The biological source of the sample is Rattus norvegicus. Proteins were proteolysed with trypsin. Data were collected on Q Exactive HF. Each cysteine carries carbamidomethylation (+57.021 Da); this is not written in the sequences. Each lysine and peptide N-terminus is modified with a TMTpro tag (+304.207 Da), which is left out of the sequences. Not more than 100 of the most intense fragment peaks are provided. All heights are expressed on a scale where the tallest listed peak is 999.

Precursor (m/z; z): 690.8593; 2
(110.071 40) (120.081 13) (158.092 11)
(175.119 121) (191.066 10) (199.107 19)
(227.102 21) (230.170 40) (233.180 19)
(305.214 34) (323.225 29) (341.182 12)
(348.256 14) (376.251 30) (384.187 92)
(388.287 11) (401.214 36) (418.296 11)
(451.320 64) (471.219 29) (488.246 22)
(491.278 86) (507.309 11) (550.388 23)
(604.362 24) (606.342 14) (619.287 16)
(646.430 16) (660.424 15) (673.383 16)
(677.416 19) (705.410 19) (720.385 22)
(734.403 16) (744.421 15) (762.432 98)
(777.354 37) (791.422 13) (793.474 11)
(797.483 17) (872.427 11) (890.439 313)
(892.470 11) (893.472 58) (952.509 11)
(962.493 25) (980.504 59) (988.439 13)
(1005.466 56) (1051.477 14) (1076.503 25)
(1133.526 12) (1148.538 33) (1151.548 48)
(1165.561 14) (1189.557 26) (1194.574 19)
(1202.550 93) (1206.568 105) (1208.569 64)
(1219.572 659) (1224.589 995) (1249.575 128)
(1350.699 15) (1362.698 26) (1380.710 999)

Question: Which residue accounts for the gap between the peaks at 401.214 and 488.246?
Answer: They sit 87.032 apart, and that matches serine (S) (residue mass 87.032).

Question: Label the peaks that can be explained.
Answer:
175.119 → y1
401.214 → y3
488.246 → y4
619.287 → y5
777.354 → y7
890.439 → y8
1005.466 → y9
376.251 → b1
491.278 → b2
604.362 → b3
762.432 → b5
893.472 → b6
980.504 → b7
158.092 → y1-NH3
384.187 → y3-NH3
471.219 → y4-NH3
872.427 → y8-H2O
988.439 → y9-NH3
673.383 → b4-H2O
744.421 → b5-H2O
962.493 → b7-H2O
348.256 → a1
952.509 → a7
1380.710 → prec
305.214 → intact tag

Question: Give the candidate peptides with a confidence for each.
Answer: ADLSAMSPER, 0.99

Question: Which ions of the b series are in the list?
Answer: b1, b2, b3, b5, b6 and b7.

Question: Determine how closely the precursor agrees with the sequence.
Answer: That is an error of +0.1 ppm, since the calculated m/z is 690.8593.

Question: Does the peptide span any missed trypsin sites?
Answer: None.

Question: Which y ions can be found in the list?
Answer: y1, y3, y4, y5, y7, y8 and y9.